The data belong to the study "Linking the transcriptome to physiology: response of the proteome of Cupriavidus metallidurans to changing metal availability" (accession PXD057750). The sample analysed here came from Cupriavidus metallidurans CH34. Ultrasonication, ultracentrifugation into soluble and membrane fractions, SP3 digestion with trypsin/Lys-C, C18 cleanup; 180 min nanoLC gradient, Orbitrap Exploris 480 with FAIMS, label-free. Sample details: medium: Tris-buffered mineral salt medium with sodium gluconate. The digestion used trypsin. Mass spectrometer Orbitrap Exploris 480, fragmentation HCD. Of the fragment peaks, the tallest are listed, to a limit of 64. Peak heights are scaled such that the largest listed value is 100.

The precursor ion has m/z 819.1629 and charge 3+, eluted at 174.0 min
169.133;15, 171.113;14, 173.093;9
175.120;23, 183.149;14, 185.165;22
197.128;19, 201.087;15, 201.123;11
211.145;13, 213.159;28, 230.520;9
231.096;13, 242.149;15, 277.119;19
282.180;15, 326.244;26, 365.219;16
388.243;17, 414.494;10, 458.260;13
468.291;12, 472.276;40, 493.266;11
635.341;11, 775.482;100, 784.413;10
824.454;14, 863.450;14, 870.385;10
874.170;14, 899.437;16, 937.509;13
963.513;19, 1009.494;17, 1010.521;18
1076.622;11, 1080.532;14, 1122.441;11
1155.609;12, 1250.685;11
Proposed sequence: LVLIVAASDVLLTAAMVPPLPPVR
Confidence: highly likely
Error: +0.9 ppm | Organism: Cupriavidus metallidurans | Measured neutral mass: 2454.467 Da
Assignments:
y7	775.48
b2	213.16
b3	326.24
y1	175.12
a2	185.17
y7²⁺	388.24
VAA internal	242.15
y4	468.29
y10	1076.62